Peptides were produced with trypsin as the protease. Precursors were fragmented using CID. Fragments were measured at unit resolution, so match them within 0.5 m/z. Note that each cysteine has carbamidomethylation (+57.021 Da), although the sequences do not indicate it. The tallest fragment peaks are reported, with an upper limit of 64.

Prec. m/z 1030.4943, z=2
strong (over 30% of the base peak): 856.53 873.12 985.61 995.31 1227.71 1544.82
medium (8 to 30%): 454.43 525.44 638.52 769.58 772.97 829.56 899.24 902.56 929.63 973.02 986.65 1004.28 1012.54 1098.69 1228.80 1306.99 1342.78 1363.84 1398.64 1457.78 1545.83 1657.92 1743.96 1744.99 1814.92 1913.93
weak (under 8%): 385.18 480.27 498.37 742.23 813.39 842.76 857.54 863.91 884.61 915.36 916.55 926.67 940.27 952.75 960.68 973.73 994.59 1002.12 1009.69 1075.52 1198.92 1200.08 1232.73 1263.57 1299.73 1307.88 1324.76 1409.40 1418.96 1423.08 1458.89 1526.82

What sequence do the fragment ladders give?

Precursor at m/z 1030.4943 and 2+, hence neutral mass 2058.974 Da.

y ladder, starting at 19.018 for water plus a proton, read from the C-terminus:
y(n) 454.43: +435.41 = an unread stretch
y(n) 525.44: +71.01 = A
y(n) 638.52: +113.08 = L/I
y(n) 769.58: +131.06 = M
y(n) 856.53: +86.95 = S
y(n) 985.61: +129.08 = E
y(n) 1098.69: +113.08 = L/I
y(n) 1227.71: +129.02 = E
y(n) 1342.78: +115.07 = D
y(n) 1457.78: +115.00 = D
y(n) 1544.82: +87.04 = S
y(n) 1657.92: +113.10 = L/I
From: last y ion; to: whole peptide (MH+); difference: 402.06 = an unread stretch

b ions in order from the N-terminus, measured from a proton (1.007):
b(n) 1075.52: +1074.51 = an unread stretch
b(n) 1743.96: +668.44 = an unread stretch
b(n) 1814.92: +70.96 = A
b(n) 1913.93: +99.01 = V
Final b -> MH+ less water: 128.04 = K/Q

Joining the ladders at b 1743.96 and y 454.43: 137.40 = H

Result: [gap 402.06]LSDDELESMLAHAV(K/Q), incomplete where a mass is shown. L = Leu or Ile.

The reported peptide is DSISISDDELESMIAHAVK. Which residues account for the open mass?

The gap of 402.06 is DSIS, calculated 402.175.
The whole peptide comes to 2058.978 Da, against 2058.974 measured.

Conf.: 0.99
Fragment matches:
  385.18 b_4-H2O
  454.43 y_4
  498.37 b_5-H2O
  525.44 y_5
  638.52 y_6
  769.58 y_7
  772.97 y_14++
  829.56 y_15++
  856.53 y_8
  857.54 y_8 isotope
  873.12 y_16++
  899.24 b_17-H2O++
  929.63 y_17++
  973.02 y_18++
  985.61 y_9
  986.65 y_9 isotope
  1075.52 b_10
  1098.69 y_10
  1227.71 y_11
  1228.80 y_11 isotope
  1263.57 a_12
  1324.76 y_12-H2O
  1342.78 y_12
  1457.78 y_13
  1458.89 y_13 isotope
  1526.82 y_14-H2O
  1544.82 y_14
  1545.83 y_14 isotope
  1657.92 y_15
  1743.96 b_16
  1814.92 b_17
  1913.93 b_18